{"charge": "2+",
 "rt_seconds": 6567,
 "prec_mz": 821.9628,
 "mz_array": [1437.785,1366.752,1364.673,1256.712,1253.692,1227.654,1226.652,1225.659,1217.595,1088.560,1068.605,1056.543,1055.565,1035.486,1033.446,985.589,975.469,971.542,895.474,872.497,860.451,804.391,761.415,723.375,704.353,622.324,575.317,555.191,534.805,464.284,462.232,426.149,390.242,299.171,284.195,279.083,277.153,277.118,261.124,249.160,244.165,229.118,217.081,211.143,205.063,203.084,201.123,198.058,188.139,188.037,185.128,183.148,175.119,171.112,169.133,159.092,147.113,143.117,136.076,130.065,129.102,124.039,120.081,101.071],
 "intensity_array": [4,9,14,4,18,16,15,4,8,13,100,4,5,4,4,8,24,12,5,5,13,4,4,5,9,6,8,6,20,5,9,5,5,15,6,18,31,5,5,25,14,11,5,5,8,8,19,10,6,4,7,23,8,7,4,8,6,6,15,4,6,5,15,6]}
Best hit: YIIGQPPLSVETLGR
Est. probability: 99%
Modifications: none | Chemical formula: C75H123N19O22 | Calculated mass: 1641.9090 Da | Precursor mass error: +1.2 ppm | Cleavages seen: 7 of 14 | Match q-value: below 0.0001 | Observed mass: 1641.911 Da | Order taken from the database: Y1-I2, G4-Q5, P7-L8, S9-V10, E11-G14
Fragment matches: imm. Q = 101.071, imm. Y = 136.076, y(1)+ = 175.119, a(2)+ = 249.160, b(2)+ = 277.153, IIG internal = 284.195, IGQ internal = 299.171, b(3)+ = 390.242, y(10)++ = 534.805, b(5)+ = 575.317, y(7)+ = 761.415, y(9)+ = 971.542, b(10)+ = 1068.605, y(12)+ = 1253.692, y(13)+ = 1366.752

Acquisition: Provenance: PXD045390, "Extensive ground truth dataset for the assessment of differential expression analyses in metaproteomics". Enzymatic digestion was performed using trypsin. Note that the data were acquired on Orbitrap Exploris 480 with HCD fragmentation.